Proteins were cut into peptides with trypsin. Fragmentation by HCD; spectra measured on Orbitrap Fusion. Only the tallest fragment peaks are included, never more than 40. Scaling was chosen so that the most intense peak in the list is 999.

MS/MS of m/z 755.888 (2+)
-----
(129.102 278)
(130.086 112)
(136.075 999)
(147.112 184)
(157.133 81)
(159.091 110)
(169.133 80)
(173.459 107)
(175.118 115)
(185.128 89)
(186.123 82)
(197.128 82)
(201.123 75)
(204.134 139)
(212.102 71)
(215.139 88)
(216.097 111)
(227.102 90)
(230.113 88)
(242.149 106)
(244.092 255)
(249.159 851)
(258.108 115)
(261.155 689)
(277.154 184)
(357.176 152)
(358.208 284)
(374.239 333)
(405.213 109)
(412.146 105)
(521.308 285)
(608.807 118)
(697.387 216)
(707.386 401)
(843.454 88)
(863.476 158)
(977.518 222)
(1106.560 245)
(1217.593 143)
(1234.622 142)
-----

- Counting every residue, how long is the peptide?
  13 residues long.

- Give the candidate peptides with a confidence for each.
  YLQQ(deam)NGVWFIGGK
Conf.: fairly high, 90%
Runners-up: YLQQN(deam)GVWFIGGK (very low, 5%)
Too few site-determining ions to place the modification firmly.

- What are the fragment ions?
  147.112 is y(1) | 204.134 is y(2) | 261.155 is y(3) | 374.239 is y(4) | 521.308 is y(5) | 707.386 is y(6) | 863.476 is y(8) | 977.518 is y(9) | 1106.560 is y(10) | 1234.622 is y(11) | 277.154 is b(2) | 405.213 is b(3) | 129.102 is y(1)-18 | 130.086 is y(1)-17 | 186.123 is y(2)-18 | 1217.593 is y(11)-17 | 249.159 is a(2) | 216.097 is internal Q(deam)N-28 | 230.113 is internal QQ(deam)-28 | 242.149 is internal LQ | 244.092 is internal Q(deam)N | 258.108 is internal QQ(deam) | 136.075 is Y immonium | 159.091 is W immonium

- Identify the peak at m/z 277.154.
  You are looking at b(2) at m/z 277.154, which corresponds to the first 2 residues (YL), charge 1+.

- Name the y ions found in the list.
  y1, y2, y3, y4, y5, y6, y8, y9, y10 and y11.

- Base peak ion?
  The annotation at m/z 136.075 is Y immonium, which stands for the immonium ion of tyrosine.

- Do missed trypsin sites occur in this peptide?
  No.